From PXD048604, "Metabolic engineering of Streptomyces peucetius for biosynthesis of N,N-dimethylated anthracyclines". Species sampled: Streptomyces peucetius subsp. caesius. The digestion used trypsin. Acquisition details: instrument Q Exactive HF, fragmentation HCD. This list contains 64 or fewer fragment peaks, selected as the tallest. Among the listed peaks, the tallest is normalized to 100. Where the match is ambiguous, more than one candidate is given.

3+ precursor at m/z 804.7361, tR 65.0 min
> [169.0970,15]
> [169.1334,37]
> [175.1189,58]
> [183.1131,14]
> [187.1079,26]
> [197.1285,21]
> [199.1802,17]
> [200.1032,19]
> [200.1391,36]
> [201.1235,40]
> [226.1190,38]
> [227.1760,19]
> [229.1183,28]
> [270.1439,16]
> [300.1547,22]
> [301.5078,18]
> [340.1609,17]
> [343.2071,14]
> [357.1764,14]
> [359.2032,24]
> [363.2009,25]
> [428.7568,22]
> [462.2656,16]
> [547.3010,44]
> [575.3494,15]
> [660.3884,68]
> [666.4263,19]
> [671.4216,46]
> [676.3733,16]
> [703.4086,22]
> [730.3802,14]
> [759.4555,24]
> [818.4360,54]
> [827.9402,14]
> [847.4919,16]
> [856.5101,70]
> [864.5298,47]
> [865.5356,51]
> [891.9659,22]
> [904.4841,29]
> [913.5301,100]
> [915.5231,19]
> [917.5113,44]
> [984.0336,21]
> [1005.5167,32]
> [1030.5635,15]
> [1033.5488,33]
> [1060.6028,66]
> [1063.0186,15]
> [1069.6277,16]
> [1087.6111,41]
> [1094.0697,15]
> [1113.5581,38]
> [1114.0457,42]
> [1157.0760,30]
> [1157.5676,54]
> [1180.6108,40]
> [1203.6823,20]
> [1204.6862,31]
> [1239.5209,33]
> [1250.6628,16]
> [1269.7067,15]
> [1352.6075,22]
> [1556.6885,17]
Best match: VSTDSDAYRDEIFGPVLC[+57.0215]VLR, probability 99%
Elemental formula: C105H166N28O35S; Monoisotopic mass: 2411.1791 Da; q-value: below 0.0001; Measured neutral mass: 2411.186 Da
What each peak is:
169.0970 b2-H2O
175.1189 y1
187.1079 b2
270.1439 b3-H2O
428.7568 y7++
547.3010 y4
660.3884 y5
759.4555 y6
856.5101 y7
904.4841 y15++
913.5301 y8
1005.5167 y17++
1060.6028 y9
1063.0186 b19++
1113.5581 y19++
1157.0760 y20++
1157.5676 y20++ isotope
1239.5209 b11
1352.6075 b12
1556.6885 b14